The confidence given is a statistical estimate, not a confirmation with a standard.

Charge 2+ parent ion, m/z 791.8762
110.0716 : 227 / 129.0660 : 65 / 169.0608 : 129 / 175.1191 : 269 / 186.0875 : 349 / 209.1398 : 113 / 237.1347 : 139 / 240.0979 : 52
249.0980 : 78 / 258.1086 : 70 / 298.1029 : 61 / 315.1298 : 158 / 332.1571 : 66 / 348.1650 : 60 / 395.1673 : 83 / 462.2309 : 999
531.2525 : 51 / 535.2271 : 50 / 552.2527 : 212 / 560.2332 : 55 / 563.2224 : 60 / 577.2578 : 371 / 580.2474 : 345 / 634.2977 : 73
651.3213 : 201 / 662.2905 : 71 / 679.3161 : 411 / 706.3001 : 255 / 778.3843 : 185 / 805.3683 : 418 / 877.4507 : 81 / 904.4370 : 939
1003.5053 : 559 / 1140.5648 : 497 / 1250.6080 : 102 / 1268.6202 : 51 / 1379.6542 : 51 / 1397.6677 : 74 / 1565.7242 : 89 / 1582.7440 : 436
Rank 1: GQEQHVVVEN(+0.98)GTER
Chance of being right: 0.99
Molecular formula: C64H103N21O26 | Theoretical neutral mass: 1581.7383 Da | Error: -0.3 ppm | Explained intensity: 94% | Backbone bonds with an ion: 10 of 13 | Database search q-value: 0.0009 | Measured neutral mass: 1581.738 Da | Order not fixed by the main ion series: G1-Q2, G11-E13
Peaks accounted for:
- imm(H), 110.0716
- b2-17, 169.0608
- y1, 175.1191
- b2, 186.0875
- internal HV-28, 209.1398
- internal HV, 237.1347
- internal QE-18, 240.0979
- internal QE, 258.1086
- b3-17, 298.1029
- b3, 315.1298
- internal EQH, 395.1673
- y4, 462.2309
- a5, 552.2527
- y5-17, 560.2332
- b5-17, 563.2224
- y5, 577.2578
- b5, 580.2474
- a6, 651.3213
- b6-17, 662.2905
- b6, 679.3161
- y6, 706.3001
- b7, 778.3843
- y7, 805.3683
- b8, 877.4507
- y8, 904.4370
- y9, 1003.5053
- y10, 1140.5648
- y11-18, 1250.6080
- y11, 1268.6202
- y12-18, 1379.6542
- y12, 1397.6677
- parent, 1582.7440

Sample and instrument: Organisms in this study: Spodoptera frugiperda and Trichoplusia ni. Sample details: strain: Sf21; material: cells; extract: tryptic peptides, high pH reversed-phase prefractionated; method: MaxQuant Andromeda peak list, HCD FTMS. Proteolysis: trypsin. These are deconvoluted peaks, so an ion of higher charge, the precursor included, can appear at its 1+ m/z.